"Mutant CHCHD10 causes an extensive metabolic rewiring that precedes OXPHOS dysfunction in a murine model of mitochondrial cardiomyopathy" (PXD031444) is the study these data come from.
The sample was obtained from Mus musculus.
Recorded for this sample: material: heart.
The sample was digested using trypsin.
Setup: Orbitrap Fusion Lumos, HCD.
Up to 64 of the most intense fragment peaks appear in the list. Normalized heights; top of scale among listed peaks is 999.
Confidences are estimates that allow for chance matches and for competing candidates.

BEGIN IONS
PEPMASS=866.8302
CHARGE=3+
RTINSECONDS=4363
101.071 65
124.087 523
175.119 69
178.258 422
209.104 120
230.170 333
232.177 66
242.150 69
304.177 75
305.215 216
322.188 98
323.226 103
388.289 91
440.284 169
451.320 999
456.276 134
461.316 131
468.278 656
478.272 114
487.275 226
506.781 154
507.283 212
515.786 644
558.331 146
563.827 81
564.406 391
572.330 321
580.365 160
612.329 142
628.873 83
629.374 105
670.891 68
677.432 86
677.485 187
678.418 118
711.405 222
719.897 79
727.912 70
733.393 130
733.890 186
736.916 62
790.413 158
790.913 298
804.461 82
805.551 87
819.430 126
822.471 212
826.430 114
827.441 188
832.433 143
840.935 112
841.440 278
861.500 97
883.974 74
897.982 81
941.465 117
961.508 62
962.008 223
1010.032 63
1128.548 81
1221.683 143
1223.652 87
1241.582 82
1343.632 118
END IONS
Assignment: [+304.2071]-RPPGGPGGGGELENTLQLIK[+304.2071] (strong, 90%)
Theoretical neutral mass: 2597.4786 Da
Mass error: -3.8 ppm
Matched intensity: 30%
Backbone bonds with an ion: 9 of 19
Species: Mus musculus
Precursor neutral mass: 2597.469 Da
Order taken from the database: P2-E11, L12-E13
Assigned peaks: Imm-Q at 101.071, cleaved tag at 305.215, y_1 at 451.320, b_1 at 461.316, y_2 at 564.406, b_11^2 at 612.329, y_3 at 677.485, b_13^2 at 733.393, b_13^2 M+1 at 733.890, b_14^2 at 790.413, b_14^2 M+1 at 790.913, y_4 at 805.551, b_15-NH3^2 at 832.433, b_15^2 at 840.935, b_17^2 at 961.508, b_11 at 1223.652